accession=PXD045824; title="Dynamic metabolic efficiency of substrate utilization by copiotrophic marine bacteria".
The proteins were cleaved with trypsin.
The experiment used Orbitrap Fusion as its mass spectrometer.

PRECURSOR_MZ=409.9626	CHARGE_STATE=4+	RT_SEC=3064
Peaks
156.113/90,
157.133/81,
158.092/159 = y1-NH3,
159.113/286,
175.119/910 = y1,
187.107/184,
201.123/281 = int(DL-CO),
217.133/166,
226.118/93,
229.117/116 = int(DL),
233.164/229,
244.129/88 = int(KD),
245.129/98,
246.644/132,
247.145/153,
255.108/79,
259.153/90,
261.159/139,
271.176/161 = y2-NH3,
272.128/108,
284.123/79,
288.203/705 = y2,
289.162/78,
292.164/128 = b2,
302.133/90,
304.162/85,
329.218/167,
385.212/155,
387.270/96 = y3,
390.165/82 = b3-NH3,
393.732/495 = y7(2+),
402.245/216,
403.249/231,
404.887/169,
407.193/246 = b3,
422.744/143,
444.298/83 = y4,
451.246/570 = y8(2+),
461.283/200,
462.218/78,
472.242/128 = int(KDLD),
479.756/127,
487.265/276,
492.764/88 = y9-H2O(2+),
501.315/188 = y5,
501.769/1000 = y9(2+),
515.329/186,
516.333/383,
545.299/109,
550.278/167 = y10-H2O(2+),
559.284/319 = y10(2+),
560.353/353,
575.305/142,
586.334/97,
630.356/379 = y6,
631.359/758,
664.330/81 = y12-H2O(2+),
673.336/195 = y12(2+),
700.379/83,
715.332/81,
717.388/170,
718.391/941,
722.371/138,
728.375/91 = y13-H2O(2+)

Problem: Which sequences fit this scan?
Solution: YKDLDTDREGGVIR, probability 99%
Probable co-eluting peptide: VSDILNR, 2+, precursor 408.73. Ions: 187.107 -> b2, 289.162 -> y2, 302.133 -> b3, 402.245 -> y3, 515.329 -> y4, 717.388 -> y6